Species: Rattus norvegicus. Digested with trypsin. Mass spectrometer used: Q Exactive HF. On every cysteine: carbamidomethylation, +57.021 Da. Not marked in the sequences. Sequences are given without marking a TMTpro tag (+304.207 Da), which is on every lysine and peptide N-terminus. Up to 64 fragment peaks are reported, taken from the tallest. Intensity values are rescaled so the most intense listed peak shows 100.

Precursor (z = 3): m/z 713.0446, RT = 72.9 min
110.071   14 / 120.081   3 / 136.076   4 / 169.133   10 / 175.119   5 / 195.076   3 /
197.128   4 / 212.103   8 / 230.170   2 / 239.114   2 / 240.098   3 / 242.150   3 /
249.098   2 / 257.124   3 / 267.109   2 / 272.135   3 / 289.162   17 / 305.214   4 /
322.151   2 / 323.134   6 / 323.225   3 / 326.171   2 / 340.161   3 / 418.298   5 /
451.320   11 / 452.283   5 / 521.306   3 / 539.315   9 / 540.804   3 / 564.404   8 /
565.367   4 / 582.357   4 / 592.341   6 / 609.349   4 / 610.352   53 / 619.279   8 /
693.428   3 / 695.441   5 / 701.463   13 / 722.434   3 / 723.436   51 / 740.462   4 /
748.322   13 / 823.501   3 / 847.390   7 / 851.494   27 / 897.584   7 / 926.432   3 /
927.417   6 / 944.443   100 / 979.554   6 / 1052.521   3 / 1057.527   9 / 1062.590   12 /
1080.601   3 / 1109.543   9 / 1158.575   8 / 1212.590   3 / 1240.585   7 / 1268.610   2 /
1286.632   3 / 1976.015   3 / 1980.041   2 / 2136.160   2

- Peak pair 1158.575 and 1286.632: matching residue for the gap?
  The gap is 128.057, which matches glutamine (Q), residue mass 128.059.

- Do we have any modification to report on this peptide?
  No, there is none to report.

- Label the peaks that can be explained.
  175.119 y1 +R, 289.162 y2 +N, 619.279 y5 +NTD, 748.322 y6 +E, 847.390 y7 +V, 944.443 y8 +P, 1057.527 y9 +L, 1158.575 y10 +T, 1286.632 y11 +Q, 452.283 b1 +F, 539.315 b2 +S, 610.352 b3 +A, 723.436 b4 +L, 851.494 b5 +Q, 979.554 b6 +Q, 1080.601 b7 +T, 272.135 y2-NH3, 926.432 y8-H2O, 927.417 y8-NH3, 521.306 b2-H2O, 592.341 b3-H2O, 1062.590 b7-H2O, 582.357 a3, 695.441 a4, 823.501 a5, 169.133 int(PV-CO), 197.128 int(PV), 242.150 int(LQ), 257.124 int(QQ), 326.171 int(PVE), 120.081 immonium F, 305.214 intact tag

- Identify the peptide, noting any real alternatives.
  1. FSALQQTLPVENTDNR (confidence 0.99)

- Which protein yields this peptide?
  Eukaryotic translation initiation factor 4 gamma 1 (Eif4g1, D3ZU13), residues 1124 to 1139; the same sequence is also encoded elsewhere (other genes: 2).

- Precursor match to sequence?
  The computed m/z is 713.0451; the error is therefore -0.8 ppm.

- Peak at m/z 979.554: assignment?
  Ion: b6. m/z: 979.554. Corresponds to the first 6 residues (FSALQQ), charge 1+.